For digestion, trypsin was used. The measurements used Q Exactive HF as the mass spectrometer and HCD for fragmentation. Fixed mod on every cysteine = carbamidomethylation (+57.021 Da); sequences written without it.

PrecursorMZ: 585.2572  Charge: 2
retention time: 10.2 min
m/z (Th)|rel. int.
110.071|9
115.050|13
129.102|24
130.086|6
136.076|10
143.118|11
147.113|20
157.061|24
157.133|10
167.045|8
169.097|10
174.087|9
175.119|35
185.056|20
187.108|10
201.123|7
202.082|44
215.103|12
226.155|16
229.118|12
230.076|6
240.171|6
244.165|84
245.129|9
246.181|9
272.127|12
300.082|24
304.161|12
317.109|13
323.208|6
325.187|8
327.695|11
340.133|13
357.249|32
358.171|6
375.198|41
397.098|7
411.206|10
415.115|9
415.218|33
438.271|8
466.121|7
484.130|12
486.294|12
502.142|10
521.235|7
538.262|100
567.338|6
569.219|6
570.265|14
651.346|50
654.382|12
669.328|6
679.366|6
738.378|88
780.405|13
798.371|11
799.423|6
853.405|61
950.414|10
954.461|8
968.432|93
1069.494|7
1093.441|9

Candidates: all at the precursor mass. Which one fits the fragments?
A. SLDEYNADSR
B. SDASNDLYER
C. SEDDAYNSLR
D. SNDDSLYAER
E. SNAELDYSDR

Candidate D. Matched b and y ions per candidate: 2 for A, 2 for B, 1 for C, 10 for D and 3 for E.

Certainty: firm
Annotation:
175.119: y1
304.161: y2
375.198: y3
538.262: y4
651.346: y5
738.378: y6
853.405: y7
968.432: y8
202.082: b2
317.109: b3
358.171: y3-NH3
521.235: y4-NH3
950.414: y8-H2O
185.056: b2-NH3
300.082: b3-NH3
502.142: b5-NH3
174.087: a2
201.123: internal-SL
230.076: internal-ND
136.076: imm. Y